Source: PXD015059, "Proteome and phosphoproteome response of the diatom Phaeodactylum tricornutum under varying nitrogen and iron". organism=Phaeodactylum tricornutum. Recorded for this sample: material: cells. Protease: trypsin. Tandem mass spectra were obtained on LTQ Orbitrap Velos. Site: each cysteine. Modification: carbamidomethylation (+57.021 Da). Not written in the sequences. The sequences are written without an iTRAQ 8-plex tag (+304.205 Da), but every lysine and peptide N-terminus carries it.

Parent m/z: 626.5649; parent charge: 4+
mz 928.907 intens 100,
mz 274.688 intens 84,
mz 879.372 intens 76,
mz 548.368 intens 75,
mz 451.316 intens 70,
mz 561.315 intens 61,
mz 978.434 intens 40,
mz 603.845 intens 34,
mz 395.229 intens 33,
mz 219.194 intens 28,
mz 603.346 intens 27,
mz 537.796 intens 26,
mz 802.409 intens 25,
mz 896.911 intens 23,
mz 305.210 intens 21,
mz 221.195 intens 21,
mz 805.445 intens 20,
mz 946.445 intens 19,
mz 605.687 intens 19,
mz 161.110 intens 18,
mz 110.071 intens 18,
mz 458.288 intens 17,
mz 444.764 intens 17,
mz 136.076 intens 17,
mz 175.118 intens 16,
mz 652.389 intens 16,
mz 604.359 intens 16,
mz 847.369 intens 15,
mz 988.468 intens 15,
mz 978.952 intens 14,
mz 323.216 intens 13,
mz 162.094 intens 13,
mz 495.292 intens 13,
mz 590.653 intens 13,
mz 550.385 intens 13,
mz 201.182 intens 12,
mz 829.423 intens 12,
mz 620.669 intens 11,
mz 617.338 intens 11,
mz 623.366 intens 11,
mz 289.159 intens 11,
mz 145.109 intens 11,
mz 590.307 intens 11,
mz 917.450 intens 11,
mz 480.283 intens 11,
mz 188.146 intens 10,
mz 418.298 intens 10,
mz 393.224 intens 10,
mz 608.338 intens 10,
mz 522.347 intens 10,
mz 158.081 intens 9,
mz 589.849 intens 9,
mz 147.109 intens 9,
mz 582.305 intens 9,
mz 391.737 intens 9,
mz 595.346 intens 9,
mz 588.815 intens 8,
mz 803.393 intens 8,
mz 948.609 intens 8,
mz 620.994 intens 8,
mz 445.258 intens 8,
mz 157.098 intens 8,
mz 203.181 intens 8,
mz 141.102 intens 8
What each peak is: 451.316 y1; 548.368 y2; 274.688 y2^2; 879.372 b11^2; 928.907 b12^2; 978.434 b13^2; 136.076 imm. Y; 305.210 whole tag
Suggested sequence: YM(ox)ACCLM(ox)YRGDVVPK (0.90)
Calculated mass: 2502.2353 Da
Backbone bonds with an ion: 4 of 14
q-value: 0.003
Source protein: Tubulin alpha chain (Q5G916)
Protein positions: 312-326
Taxon: Phaeodactylum tricornutum